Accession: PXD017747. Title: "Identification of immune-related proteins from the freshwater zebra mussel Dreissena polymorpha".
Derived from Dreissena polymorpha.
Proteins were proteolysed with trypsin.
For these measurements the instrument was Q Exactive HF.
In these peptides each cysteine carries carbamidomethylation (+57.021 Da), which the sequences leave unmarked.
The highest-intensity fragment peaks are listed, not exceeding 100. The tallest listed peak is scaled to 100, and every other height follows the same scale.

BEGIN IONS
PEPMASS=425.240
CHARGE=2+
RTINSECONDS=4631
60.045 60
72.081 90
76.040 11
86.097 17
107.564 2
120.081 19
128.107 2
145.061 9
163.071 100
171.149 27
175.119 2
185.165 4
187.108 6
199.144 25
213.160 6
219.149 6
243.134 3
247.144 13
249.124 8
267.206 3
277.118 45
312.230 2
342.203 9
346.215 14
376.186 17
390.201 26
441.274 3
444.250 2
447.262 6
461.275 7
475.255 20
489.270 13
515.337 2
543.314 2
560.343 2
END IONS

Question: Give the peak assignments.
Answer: {"y2": 163.07, "immonium V": 72.08, "immonium S": 60.05, "int. FE": 277.12, "a2": 171.15, "int. FEL": 390.20, "b2": 199.14, "b4": 475.26, "immonium F": 120.08, "immonium L/I": 86.10, "int. VFE": 376.19, "b3": 346.22, "int. VF": 247.14, "int. VFEL": 489.27, "y1": 76.04, "y2-18": 145.06, "int. ELV": 342.20, "int. FE-28": 249.12, "a4": 447.26, "int. VF-28": 219.15, "int. VS": 187.11, "int. LV": 213.16, "int. LV-28": 185.17, "int. EL": 243.13}

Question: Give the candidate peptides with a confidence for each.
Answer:
* VVFELVSG | firm

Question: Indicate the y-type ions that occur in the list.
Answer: y1 and y2.

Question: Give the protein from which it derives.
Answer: Transcobalamin-like C-terminal domain-containing protein (DPMN_089119, A0A9D4QXX1), residues 133 to 140; it is shared, with other genes numbering 1.